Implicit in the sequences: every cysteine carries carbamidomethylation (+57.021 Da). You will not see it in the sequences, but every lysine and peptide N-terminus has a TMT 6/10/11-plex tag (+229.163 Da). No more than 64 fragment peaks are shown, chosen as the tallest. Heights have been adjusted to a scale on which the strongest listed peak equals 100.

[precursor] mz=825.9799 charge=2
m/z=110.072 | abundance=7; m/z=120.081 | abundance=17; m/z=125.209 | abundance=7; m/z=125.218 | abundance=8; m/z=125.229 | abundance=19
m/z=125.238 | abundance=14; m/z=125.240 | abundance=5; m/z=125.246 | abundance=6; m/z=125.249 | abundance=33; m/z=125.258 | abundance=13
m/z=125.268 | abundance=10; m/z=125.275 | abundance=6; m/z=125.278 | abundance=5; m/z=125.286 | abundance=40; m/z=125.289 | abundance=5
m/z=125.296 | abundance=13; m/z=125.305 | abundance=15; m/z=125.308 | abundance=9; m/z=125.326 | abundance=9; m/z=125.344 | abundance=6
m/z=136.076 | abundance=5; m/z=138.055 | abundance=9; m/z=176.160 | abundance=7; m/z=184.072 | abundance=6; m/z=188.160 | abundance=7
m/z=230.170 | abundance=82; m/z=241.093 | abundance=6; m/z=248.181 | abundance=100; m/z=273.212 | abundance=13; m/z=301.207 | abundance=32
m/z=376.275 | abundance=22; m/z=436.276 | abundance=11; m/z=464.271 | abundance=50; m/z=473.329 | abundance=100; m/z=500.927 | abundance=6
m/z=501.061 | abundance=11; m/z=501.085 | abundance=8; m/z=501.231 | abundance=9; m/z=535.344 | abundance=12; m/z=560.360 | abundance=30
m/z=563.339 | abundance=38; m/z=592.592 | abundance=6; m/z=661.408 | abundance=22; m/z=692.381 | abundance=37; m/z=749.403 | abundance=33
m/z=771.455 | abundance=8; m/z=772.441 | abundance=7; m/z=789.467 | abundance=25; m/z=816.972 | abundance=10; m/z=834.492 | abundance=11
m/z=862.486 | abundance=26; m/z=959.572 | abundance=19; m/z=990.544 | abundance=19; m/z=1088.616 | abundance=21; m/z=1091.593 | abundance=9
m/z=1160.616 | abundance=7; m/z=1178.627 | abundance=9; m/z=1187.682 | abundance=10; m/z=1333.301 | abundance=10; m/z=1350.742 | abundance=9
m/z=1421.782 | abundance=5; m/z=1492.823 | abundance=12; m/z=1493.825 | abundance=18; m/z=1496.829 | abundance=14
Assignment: AYVEGIQTSPK 99%
Formula: C69[13C]8H125N15[15N]2O22 | Calculated mass: 1649.9394 Da | Error: +3.5 ppm | Intensity explained: 58% | Bond coverage: 10 of 10 | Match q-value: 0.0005 | Source protein: Apolipoprotein A-II (apoa2, A0A8C5A7M9) | Position in protein: 71-81
Fragment matches:
y2	473.329
whole tag	230.170
b2	464.271
b3	563.339
b4	692.381
b5	749.403
b1	301.207
y3	560.360
b6	862.486
y5	789.467
y1	376.275
y4	661.408
y8	1088.616
b7	990.544
y7	959.572
a1	273.212
a3	535.344
a6	834.492
a2	436.276
parent-H2O++	816.972
y9	1187.682
b8	1091.593
y10	1350.742
b9	1178.627
y5-H2O	771.455
b9-H2O	1160.616
y5-NH3	772.441
immonium Y	136.076

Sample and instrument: This one is from Gadus morhua. Conditions of this sample: material: liver. Proteolysis was carried out with trypsin. Data were collected with HCD fragmentation on Q Exactive.